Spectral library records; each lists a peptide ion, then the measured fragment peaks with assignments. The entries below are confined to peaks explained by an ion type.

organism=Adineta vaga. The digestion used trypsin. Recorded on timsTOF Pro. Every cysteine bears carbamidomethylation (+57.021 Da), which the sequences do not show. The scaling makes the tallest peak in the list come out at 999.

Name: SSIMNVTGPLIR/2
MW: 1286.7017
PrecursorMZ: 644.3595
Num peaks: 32
246.091 47 int MN
270.143 110 b3-H2O
288.157 82 b3
359.175 52 int IMN
369.214 16 int TGPL
391.199 19 a4
401.193 24 b4-H2O
401.290 17 y3
419.198 29 b4
446.210 47 int SIMN
458.241 26 int IMNV
498.338 77 y4
500.785 19 y9(2+)
505.246 17 a5
516.215 78 b5-NH3
533.236 39 b5
538.326 16 y5-NH3
555.362 509 y5
604.316 53 a6
614.300 28 b6-H2O
615.285 65 b6-NH3
632.312 136 b6
635.853 20 parent-NH3(2+)
638.399 16 y6-H2O
656.410 999 y6
733.357 22 b7
737.456 15 y7-H2O
755.477 399 y7
852.501 21 y8-NH3
869.522 542 y8
983.536 64 y9-NH3
1000.560 457 y9
Certainty: 99%